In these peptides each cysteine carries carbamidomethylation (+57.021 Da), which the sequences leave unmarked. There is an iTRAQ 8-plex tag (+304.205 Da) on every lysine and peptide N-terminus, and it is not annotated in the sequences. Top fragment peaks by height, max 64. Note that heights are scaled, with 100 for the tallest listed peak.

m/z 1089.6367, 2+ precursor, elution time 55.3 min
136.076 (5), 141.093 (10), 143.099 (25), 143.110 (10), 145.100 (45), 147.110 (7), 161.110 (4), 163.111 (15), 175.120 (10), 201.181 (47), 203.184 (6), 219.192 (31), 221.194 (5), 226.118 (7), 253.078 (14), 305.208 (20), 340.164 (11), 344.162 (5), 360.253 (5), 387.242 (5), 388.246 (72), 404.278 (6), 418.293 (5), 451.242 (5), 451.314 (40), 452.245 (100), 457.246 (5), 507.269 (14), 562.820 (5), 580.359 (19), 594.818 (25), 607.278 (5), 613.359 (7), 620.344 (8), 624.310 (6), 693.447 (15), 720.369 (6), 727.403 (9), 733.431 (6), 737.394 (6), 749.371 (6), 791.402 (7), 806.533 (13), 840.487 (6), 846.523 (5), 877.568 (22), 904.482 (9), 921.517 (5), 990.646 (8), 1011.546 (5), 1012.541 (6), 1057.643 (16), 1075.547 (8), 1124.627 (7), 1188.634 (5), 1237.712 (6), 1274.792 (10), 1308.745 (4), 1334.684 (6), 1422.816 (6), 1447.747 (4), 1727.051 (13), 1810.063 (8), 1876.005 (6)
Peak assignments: 451.314 = y1, 580.359 = y2, 693.447 = y3, 806.533 = y4, 877.568 = y5, 990.646 = y6, 1274.792 = y9, 1727.051 = y13, 452.245 = b1, 791.402 = b4, 904.482 = b5, 1075.547 = b7, 1188.634 = b8, 613.359 = b3-CH4SO, 727.403 = b4-CH4SO, 840.487 = b5-CH4SO, 1011.546 = b7-CH4SO, 1124.627 = b8-CH4SO, 1237.712 = b9-CH4SO, 1057.643 = p-CH4SO++, 624.310 = internal-PQNLGN, 1012.541 = b7-CH4SO 13C
First choice: M[Oxidation]PQNLGNLIALIEK, confident
Modified residues: oxidation on M1 | Formula: C83[13C]14H168N24[15N]2O27S | Calculated mass: 2177.2703 Da | Explained intensity: 40% | Cleavages seen: 10 of 13 | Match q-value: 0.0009 | Protein match: Uncharacterized protein (C7M84_022289, A0A3R7MS62) | Protein positions: 40-53 | Taxon: Penaeus vannamei | Neutral mass: 2177.259 Da | Order not shown by the fragments: P2-N4, G6-N7

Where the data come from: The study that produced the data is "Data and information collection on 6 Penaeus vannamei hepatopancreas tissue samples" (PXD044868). Sample origin: Penaeus vannamei. Sample conditions: material: hepatopancreas; treatment: white spot syndrome virus infection; time: 12 h post infection. Protease used: trypsin. Tandem mass spectra were obtained on Q Exactive HF.